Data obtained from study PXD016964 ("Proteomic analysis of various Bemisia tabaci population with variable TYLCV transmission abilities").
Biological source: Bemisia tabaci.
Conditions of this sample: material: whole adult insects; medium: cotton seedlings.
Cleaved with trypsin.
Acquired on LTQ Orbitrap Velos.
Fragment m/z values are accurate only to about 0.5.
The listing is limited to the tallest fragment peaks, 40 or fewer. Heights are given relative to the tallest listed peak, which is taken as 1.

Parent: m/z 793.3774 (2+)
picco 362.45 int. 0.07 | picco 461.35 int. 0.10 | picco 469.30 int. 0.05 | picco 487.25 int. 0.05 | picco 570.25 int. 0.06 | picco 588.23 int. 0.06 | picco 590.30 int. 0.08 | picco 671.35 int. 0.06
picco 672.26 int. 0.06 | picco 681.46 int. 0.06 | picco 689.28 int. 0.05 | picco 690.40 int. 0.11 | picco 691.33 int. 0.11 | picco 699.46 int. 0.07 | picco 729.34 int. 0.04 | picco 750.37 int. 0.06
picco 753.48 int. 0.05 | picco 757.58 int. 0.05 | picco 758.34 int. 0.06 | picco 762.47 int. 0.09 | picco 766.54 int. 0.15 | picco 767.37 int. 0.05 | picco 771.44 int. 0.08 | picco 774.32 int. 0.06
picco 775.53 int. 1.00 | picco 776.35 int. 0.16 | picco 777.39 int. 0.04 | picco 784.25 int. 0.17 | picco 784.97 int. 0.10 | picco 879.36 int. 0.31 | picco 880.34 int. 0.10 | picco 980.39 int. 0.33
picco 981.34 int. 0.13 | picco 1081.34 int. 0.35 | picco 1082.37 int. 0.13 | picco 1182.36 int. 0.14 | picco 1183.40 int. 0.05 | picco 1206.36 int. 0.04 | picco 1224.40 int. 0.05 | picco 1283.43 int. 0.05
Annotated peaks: 461.35 -> y4, 590.30 -> y5 +E, 879.36 -> y8 +STT, 980.39 -> y9 +T, 1081.34 -> y10 +T, 1182.36 -> y11 +T, 1283.43 -> y12 +T, 699.46 -> y13^2 +N, 1224.40 -> b12, 774.32 -> y7-H2O, 487.25 -> b5-H2O, 588.23 -> b6-H2O, 689.28 -> b7-H2O, 1206.36 -> b12-H2O, 690.40 -> y13-H2O^2 or b7-NH3, 784.25 -> prec-H2O^2, 880.34 -> y8 M+1, 981.34 -> y9 M+1, 1082.37 -> y10 M+1, 1183.40 -> y11 M+1
Match: TSNTTTTSTTEVQSK
Confidence: 99%
Also possible: none
Monoisotopic mass: 1584.7479 Da
Precursor error: -4.8 ppm
Share of listed intensity explained: 51%
Bond coverage: 9 of 14
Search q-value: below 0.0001
Protein match: Smoothelin domain-containing protein (BEMITA_LOCUS13035, A0A9P0ANU4)
Position in protein: 1442-1456
Taxon: Bemisia tabaci
Neutral mass: 1584.740 Da